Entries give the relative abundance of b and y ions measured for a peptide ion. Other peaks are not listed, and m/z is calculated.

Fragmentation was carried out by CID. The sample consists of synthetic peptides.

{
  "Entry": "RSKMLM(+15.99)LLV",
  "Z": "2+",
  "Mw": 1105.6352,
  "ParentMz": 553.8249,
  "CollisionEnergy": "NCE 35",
  "mz_values": [231.170, 244.140, 252.142, 344.254, 372.235, 382.201, 432.258, 438.743, 475.774, 491.290, 495.285, 503.276, 604.374, 616.360, 735.414, 763.395, 863.509, 876.479, 950.541, 989.563],
  "intensity_values": [4, 1, 1, 2, 2, 2, 1, 25, 3, 1, 100, 2, 1, 1, 1, 6, 1, 9, 1, 6],
  "annotation": ["y2", "b2", "b4^2+", "y3", "b3", "b6^2+", "y7^2+", "b7^2+", "y8^2+", "y4", "b8^2+", "b4", "y5", "b5", "y6", "b6", "y7", "b7", "y8", "b8"]
}

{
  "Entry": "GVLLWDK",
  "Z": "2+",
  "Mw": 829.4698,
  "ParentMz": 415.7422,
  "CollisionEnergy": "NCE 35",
  "mz_values": [147.113, 157.097, 262.140, 270.181, 281.155, 337.697, 383.265, 387.231, 448.219, 561.303, 569.345, 674.387, 684.372],
  "intensity_values": [2, 21, 5, 21, 1, 29, 17, 2, 28, 43, 4, 100, 3],
  "annotation": ["y1", "b2", "y2", "b3", "y4^2+", "y5^2+", "b4", "y6^2+", "y3", "y4", "b5", "y5", "b6"]
}

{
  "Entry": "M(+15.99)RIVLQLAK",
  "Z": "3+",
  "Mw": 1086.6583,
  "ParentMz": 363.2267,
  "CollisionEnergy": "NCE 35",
  "mz_values": [109.579, 147.113, 166.121, 209.118, 218.150, 230.150, 258.652, 286.692, 304.144, 315.194, 331.234, 336.226, 379.223, 392.768, 417.228, 435.765, 459.293, 470.819, 471.284, 572.377, 629.380, 671.445, 757.439, 870.523],
  "intensity_values": [1, 22, 1, 3, 10, 9, 25, 27, 5, 43, 53, 28, 31, 5, 100, 32, 61, 14, 62, 37, 7, 2, 2, 1],
  "annotation": ["y2^2+", "y1", "y3^2+", "b3^2+", "y2", "y4^2+", "b4^2+", "y5^2+", "b2", "b5^2+", "y3", "y6^2+", "b6^2+", "y7^2+", "b3", "b7^2+", "y4", "y8^2+", "b8^2+", "y5", "b5", "y6", "b6", "b7"]
}

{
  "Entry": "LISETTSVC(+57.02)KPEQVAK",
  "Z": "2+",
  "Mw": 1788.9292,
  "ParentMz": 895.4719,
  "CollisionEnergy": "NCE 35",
  "mz_values": [314.207, 317.218, 443.250, 445.277, 480.253, 529.787, 544.298, 560.289, 573.303, 574.320, 623.827, 645.345, 671.372, 673.337, 674.350, 732.377, 737.366, 738.872, 782.388, 786.901, 799.467, 822.419, 831.446, 838.930, 959.498, 991.477, 1058.566, 1119.571, 1145.598, 1216.624, 1246.646, 1345.667, 1347.694, 1473.725, 1476.736, 1563.768, 1572.794, 1643.831, 1676.852],
  "intensity_values": [2, 4, 2, 7, 2, 1, 3, 1, 4, 3, 6, 3, 67, 2, 23, 2, 3, 12, 100, 6, 26, 3, 12, 11, 85, 3, 32, 8, 46, 2, 34, 10, 21, 5, 3, 13, 14, 7, 1],
  "annotation": ["b3", "y3", "b4", "y4", "y8^2+", "y9^2+", "b5", "b10^2+", "y10^2+", "y5", "y11^2+", "b6", "y6", "b12^2+", "y12^2+", "b7", "b13^2+", "y13^2+", "y14^2+", "b14^2+", "y7", "b15^2+", "b8", "y15^2+", "y8", "b9", "y9", "b10", "y10", "b11", "y11", "b12", "y12", "b13", "y13", "y14", "b14", "b15", "y15"]
}

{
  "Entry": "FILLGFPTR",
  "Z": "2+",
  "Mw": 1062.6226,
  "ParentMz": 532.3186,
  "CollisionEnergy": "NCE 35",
  "mz_values": [175.119, 261.160, 276.167, 289.158, 345.700, 373.219, 374.244, 402.242, 487.328, 520.288, 544.349, 577.309, 690.393, 691.418, 788.471, 803.477, 889.518, 916.561],
  "intensity_values": [1, 34, 1, 1, 1, 22, 38, 11, 46, 24, 10, 100, 39, 23, 1, 77, 1, 1],
  "annotation": ["y1", "b2", "y2", "y5^2+", "y6^2+", "y3", "b3", "y7^2+", "b4", "y4", "b5", "y5", "y6", "b6", "b7", "y7", "b8", "y8"]
}

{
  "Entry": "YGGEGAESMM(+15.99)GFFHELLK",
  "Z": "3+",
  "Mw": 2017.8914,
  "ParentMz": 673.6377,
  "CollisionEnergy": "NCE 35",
  "mz_values": [221.092, 260.197, 278.114, 320.195, 373.281, 393.729, 407.156, 464.178, 467.263, 502.324, 535.215, 569.292, 639.382, 664.257, 678.328, 742.849, 751.289, 759.295, 778.368, 786.451, 806.879, 823.816, 871.400, 880.358, 882.330, 899.911, 928.421, 933.519, 936.900, 990.541, 1029.365, 1086.387, 1137.576, 1233.455, 1268.617, 1355.649],
  "intensity_values": [6, 2, 4, 1, 2, 1, 7, 2, 1, 3, 3, 5, 6, 18, 2, 27, 2, 2, 19, 5, 100, 2, 21, 3, 4, 78, 84, 7, 2, 5, 1, 1, 2, 1, 1, 1],
  "annotation": ["b2", "y2", "b3", "y5^2+", "y3", "y6^2+", "b4", "b5", "y7^2+", "y4", "b6", "y9^2+", "y5", "b7", "y11^2+", "y12^2+", "b8", "b14^2+", "y13^2+", "y6", "y14^2+", "b15^2+", "y15^2+", "b16^2+", "b9", "y16^2+", "y17^2+", "y7", "b17^2+", "y8", "b10", "b11", "y9", "b12", "y10", "y11"]
}

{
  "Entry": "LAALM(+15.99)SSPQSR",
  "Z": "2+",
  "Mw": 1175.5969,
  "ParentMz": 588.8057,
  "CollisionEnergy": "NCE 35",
  "mz_values": [175.119, 185.128, 256.166, 262.151, 331.167, 369.250, 390.210, 404.685, 461.227, 487.262, 496.745, 516.285, 532.264, 574.294, 603.317, 661.326, 690.349, 787.402, 808.362, 915.460, 921.446, 992.483, 1002.492, 1063.520],
  "intensity_values": [3, 13, 22, 7, 1, 14, 2, 10, 33, 96, 64, 33, 22, 50, 8, 100, 19, 2, 88, 8, 19, 16, 4, 2],
  "annotation": ["y1", "b2", "b3", "y2", "y6^2+", "b4", "y3", "y7^2+", "y8^2+", "y4", "y9^2+", "b5", "y10^2+", "y5", "b6", "y6", "b7", "b8", "y7", "b9", "y8", "y9", "b10", "y10"]
}

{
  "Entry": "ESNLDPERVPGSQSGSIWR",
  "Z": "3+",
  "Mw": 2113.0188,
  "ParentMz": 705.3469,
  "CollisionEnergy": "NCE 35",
  "mz_values": [217.082, 281.161, 331.125, 353.188, 361.198, 417.217, 444.209, 460.733, 471.220, 474.282, 489.244, 520.754, 537.770, 559.236, 561.314, 569.280, 587.304, 597.791, 618.336, 641.307, 656.289, 665.355, 705.336, 705.368, 729.876, 748.852, 777.363, 778.402, 785.331, 820.879, 833.426, 835.916, 877.421, 892.458, 920.458, 941.432, 949.479, 977.480, 992.995, 1040.501, 1074.533, 1137.553, 1173.601, 1194.575, 1281.607, 1329.702, 1640.751],
  "intensity_values": [1, 1, 2, 1, 2, 1, 3, 1, 2, 1, 1, 2, 37, 9, 2, 2, 4, 2, 6, 5, 2, 4, 1, 1, 1, 5, 2, 100, 1, 1, 5, 49, 3, 9, 10, 2, 9, 3, 1, 9, 11, 1, 1, 1, 1, 1, 1],
  "annotation": ["b2", "y4^2+", "b3", "y6^2+", "y2", "y7^2+", "b4", "y8^2+", "b8^2+", "y3", "y9^2+", "b9^2+", "y10^2+", "b5", "y4", "b10^2+", "y11^2+", "b11^2+", "y5", "b12^2+", "b6", "y12^2+", "b13^2+", "y6", "y13^2+", "b14^2+", "b15^2+", "y14^2+", "b7", "b16^2+", "y7", "y15^2+", "b17^2+", "y16^2+", "y8", "b8", "y17^2+", "y9", "y18^2+", "b9", "y10", "b10", "y11", "b11", "b12", "y12", "b16"]
}

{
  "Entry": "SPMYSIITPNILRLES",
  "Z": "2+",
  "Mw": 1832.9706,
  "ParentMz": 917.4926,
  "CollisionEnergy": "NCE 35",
  "mz_values": [316.133, 348.177, 471.274, 479.196, 504.278, 566.228, 578.340, 617.362, 678.398, 679.312, 730.446, 743.908, 759.930, 792.396, 800.450, 825.450, 844.489, 864.971, 873.977, 893.444, 941.541, 990.496, 1042.589, 1104.539, 1155.673, 1217.623, 1268.757, 1330.708, 1355.789, 1486.809, 1518.853, 1599.893, 1649.893, 1746.946],
  "intensity_values": [2, 1, 1, 10, 8, 6, 1, 11, 1, 18, 3, 14, 1, 28, 15, 2, 2, 55, 4, 20, 100, 1, 100, 1, 74, 5, 14, 6, 24, 5, 6, 2, 1, 1],
  "annotation": ["b3", "y3", "y8^2+", "b4", "y4", "b5", "y10^2+", "y5", "y12^2+", "b6", "y6", "b13^2+", "y13^2+", "b7", "b14^2+", "y14^2+", "y7", "b15^2+", "y15^2+", "b8", "y8", "b9", "y9", "b10", "y10", "b11", "y11", "b12", "y12", "b13", "y13", "b14", "y14", "y15"]
}

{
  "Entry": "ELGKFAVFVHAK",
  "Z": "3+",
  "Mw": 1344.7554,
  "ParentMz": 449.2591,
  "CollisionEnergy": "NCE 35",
  "mz_values": [147.113, 178.108, 218.150, 227.642, 243.134, 288.163, 300.155, 301.176, 323.682, 350.711, 355.209, 373.216, 386.229, 428.250, 446.750, 454.277, 459.763, 496.284, 552.322, 564.814, 575.319, 600.332, 601.346, 646.356, 700.414, 745.424, 771.451, 892.493, 918.520],
  "intensity_values": [1, 1, 6, 5, 3, 1, 1, 64, 1, 26, 16, 1, 3, 1, 1, 33, 7, 1, 49, 3, 1, 11, 100, 2, 17, 3, 1, 1, 1],
  "annotation": ["y1", "y3^2+", "y2", "y4^2+", "b2", "b5^2+", "b3", "y5^2+", "b6^2+", "y6^2+", "y3", "b7^2+", "y7^2+", "b4", "b8^2+", "y4", "y8^2+", "b9^2+", "y10^2+", "b10^2+", "b5", "b11^2+", "y5", "b6", "y6", "b7", "y7", "b8", "y8"]
}